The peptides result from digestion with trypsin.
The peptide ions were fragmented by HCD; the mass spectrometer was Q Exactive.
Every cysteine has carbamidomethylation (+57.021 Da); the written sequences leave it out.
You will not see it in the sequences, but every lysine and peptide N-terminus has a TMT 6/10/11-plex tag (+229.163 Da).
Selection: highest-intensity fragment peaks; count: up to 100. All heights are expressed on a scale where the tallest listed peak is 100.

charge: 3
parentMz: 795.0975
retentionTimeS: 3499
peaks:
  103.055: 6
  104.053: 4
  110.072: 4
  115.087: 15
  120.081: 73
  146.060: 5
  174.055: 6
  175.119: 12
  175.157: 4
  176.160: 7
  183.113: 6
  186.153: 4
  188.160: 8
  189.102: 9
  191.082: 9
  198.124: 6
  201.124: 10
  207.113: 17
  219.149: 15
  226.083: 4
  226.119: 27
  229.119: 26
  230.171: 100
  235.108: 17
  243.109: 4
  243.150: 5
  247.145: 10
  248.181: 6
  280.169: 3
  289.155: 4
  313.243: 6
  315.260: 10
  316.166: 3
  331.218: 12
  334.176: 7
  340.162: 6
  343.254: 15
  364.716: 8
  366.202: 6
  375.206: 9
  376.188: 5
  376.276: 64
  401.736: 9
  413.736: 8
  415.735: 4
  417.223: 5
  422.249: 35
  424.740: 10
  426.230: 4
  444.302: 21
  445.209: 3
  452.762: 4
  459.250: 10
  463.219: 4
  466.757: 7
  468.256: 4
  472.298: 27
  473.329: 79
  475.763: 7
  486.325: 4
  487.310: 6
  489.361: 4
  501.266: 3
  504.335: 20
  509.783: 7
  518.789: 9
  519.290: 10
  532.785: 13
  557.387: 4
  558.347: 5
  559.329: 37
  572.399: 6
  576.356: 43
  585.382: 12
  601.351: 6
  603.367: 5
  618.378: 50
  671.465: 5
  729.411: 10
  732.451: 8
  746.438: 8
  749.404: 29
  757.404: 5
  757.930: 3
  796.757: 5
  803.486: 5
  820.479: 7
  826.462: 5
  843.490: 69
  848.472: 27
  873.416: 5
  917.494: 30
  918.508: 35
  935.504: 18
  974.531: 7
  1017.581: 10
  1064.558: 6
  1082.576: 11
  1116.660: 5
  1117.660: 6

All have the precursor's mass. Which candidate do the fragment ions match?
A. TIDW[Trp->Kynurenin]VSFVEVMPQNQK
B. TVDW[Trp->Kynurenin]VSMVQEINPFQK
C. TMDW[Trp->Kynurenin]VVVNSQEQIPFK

Candidate A. The b and y ions that match come to 14 for A, 3 for B and 3 for C.

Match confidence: 90%
Annotated peaks: 230.171 tag ion | 120.081 immonium F | 843.490 y5 | 376.276 y1 | 618.378 y3 | 559.329 b3 | 422.249 y5++ | 917.494 b6-H2O | 749.404 b4 | 848.472 b5 | 226.119 internal-PQ | 229.119 internal-ID | 444.302 b2 | 504.335 y2 | 935.504 b6 | 235.108 internal-SF | 207.113 internal-SF-CO | 219.149 internal-FV-CO | 331.218 b1 | 1082.576 b7 | 247.145 internal-FV | 201.124 internal-ID-CO | 729.411 y4-NH3 | 413.736 y5-NH3++ | 746.438 y4 | 974.531 y6 | 334.176 internal-VSF | 820.479 a5 | 340.162 internal-PQN | 1064.558 b7-H2O | 487.310 y2-NH3 | 198.124 internal-PQ-CO | 601.351 y3-NH3 | 826.462 y5-NH3 | 376.188 internal-FVE | 463.219 internal-SFVE | 104.053 immonium M | 243.109 internal-QN | 486.325 y2-H2O | 316.166 internal-VSF-H2O